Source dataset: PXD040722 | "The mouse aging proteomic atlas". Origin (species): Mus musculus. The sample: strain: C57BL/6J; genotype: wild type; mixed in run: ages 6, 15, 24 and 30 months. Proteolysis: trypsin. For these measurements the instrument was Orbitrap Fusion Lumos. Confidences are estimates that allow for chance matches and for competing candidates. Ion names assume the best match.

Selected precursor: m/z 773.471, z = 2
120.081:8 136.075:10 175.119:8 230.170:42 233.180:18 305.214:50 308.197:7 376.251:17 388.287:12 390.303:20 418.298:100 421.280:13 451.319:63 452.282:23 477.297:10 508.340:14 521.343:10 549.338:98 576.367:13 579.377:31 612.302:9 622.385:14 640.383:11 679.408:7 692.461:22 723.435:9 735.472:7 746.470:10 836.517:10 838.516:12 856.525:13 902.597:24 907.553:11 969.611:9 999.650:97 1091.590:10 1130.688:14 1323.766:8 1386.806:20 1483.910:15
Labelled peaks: 451.319 (y1 +K[TMTpro]) | 508.340 (y2 +G) | 376.251 (b1 +[TMTpro]-A) | 477.297 (b2 +T) | 576.367 (b3 +V) | 723.435 (b4 +F) | 836.517 (b5 +L) | 907.553 (b6 +A) | 120.081 (imm. F) | 305.214 (whole tag)
Top candidate: [TMTpro]-ATVFLAMGK[TMTpro] - confident
Modified residues: a TMTpro tag on the N-terminus and a TMTpro tag on K9 | Theoretical neutral mass: 1544.9246 Da | Intensity explained: 23% | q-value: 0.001 | Source protein: DnaJ homolog subfamily C member 3 (Dnajc3, Q91YW3) | Position in protein: 78-86 | Protein's organism: Mus musculus